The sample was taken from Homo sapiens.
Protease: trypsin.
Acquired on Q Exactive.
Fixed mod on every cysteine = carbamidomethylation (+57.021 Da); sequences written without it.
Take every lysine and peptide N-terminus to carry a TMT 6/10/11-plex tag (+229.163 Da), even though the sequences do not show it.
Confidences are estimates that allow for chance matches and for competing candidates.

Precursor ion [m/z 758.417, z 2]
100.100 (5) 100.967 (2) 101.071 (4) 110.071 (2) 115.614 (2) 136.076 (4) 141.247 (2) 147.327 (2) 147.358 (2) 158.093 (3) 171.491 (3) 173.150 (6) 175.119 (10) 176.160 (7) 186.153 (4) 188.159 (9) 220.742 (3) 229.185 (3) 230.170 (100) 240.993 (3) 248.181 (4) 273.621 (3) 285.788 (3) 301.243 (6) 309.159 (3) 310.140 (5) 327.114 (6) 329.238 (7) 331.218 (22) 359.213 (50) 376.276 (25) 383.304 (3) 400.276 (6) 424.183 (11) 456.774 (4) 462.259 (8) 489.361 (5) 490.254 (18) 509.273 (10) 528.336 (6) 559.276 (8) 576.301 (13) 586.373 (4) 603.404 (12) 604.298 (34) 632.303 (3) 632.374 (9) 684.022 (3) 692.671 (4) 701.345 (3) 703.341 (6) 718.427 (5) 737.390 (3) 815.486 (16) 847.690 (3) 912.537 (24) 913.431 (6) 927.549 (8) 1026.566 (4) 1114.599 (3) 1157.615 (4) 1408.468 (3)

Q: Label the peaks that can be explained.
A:
ion	m/z
tag ion	230.170
b1	359.213
b3	604.298
y1	376.276
y6	912.537
a1	331.218
b2	490.254
y5	815.486
a3	576.301
y3	603.404
internal-NPPD	424.183
a2	462.259
b6	913.431
y4	718.427
internal-PPD	310.140
y2	489.361
y6++	456.774
y3-NH3	586.373
y8	1157.615
b4	701.345
internal-NPP	309.159

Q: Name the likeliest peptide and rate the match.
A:
#1 EMNPPDNIK [confident]

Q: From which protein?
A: Interleukin-18 (IL18, Q14116), residues 121 to 129.

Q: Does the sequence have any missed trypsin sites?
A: None were missed.

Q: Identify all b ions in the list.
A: b1, b2, b3, b4 and b6.